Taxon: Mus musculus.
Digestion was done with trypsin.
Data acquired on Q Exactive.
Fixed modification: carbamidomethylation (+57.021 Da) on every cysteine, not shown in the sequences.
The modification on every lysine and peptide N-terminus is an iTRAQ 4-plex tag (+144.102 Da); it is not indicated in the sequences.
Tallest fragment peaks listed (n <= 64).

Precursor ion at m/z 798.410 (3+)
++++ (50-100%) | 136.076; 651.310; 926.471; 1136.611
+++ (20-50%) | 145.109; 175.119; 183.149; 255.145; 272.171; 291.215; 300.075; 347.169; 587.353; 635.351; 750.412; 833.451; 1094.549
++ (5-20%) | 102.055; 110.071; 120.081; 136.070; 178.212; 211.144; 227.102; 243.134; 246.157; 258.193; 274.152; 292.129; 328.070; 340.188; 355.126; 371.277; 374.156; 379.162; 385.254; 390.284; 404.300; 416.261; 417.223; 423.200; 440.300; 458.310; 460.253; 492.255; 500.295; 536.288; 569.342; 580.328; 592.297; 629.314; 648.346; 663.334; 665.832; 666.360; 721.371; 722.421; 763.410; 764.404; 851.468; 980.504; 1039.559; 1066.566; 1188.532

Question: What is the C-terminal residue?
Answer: The residue is arginine (R).

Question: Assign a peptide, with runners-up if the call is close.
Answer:
* LLSEYTENYPIYQSYLPR (99%)

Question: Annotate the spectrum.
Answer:
- 175.119: y1
- 272.171: y2
- 385.254: y3
- 635.351: y5
- 763.410: y6
- 926.471: y7
- 1039.559: y8
- 1136.611: y9
- 258.193: b1
- 371.277: b2
- 458.310: b3
- 587.353: b4
- 750.412: b5
- 851.468: b6
- 980.504: b7
- 1094.549: b8
- 255.145: y2-17
- 440.300: b3-18
- 569.342: b4-18
- 833.451: b6-18
- 722.421: a5
- 183.149: internal-PI-28
- 211.144: internal-PI
- 292.129: internal-YQ
- 379.162: internal-YQS
- 102.055: imm(E)
- 136.076: imm(Y)
- 145.109: whole tag

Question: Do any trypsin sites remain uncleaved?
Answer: None were missed.

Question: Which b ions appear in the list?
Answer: b1, b2, b3, b4, b5, b6, b7 and b8.

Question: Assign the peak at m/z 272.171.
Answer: m/z 272.171 is identified as y2, representing the last 2 residues (PR), charge 1+.